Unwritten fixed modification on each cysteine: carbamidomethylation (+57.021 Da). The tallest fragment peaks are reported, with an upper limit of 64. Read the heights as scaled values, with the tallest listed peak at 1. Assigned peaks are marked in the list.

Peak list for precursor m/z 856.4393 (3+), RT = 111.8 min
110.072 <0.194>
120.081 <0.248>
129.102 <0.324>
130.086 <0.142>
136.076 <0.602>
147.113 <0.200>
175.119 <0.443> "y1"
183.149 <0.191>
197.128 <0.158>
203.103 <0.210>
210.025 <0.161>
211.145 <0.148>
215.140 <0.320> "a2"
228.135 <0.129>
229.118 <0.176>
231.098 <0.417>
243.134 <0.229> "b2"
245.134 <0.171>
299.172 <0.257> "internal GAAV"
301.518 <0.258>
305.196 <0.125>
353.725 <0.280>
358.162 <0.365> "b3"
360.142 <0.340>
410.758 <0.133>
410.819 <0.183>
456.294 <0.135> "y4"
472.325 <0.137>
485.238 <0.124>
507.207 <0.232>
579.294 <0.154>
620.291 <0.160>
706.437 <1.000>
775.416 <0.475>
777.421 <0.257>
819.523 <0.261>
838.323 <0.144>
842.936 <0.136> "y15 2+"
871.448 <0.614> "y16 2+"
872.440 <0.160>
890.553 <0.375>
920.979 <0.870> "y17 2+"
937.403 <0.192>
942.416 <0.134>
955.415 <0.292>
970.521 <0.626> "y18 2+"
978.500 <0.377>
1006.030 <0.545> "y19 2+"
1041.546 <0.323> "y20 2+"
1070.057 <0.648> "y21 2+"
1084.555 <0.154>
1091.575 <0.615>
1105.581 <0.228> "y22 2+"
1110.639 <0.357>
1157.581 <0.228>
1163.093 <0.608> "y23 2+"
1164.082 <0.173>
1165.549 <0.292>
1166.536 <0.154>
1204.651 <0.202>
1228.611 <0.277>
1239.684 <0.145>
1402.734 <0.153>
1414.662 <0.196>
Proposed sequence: LEDAGAAVVGLNCGRGPETMIPAIR (fairly confident, 90%)
Mods: only the fixed ones; Molecular formula: C108H183N33O35S2; Theoretical neutral mass: 2566.2996 Da; Error: -1.4 ppm; Cleavages seen: 11 of 24; Neutral mass: 2566.296 Da; Order taken from the database: L1-E2, L11-I21, P22-I24
Further peaks fit a co-eluting peptide: TEEFIINSPTLTSMK (2+), giving y1 147.113, b2 231.098, b3 360.142, b4 507.207, b5 620.291, y7 777.421, y10 1091.575

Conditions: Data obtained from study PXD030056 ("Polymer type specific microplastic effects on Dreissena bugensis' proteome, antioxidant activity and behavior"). Source organism: Dreissena rostriformis bugensis. Sample details: material: digestive gland. The digestion used trypsin. Measured on Q Exactive HF-X.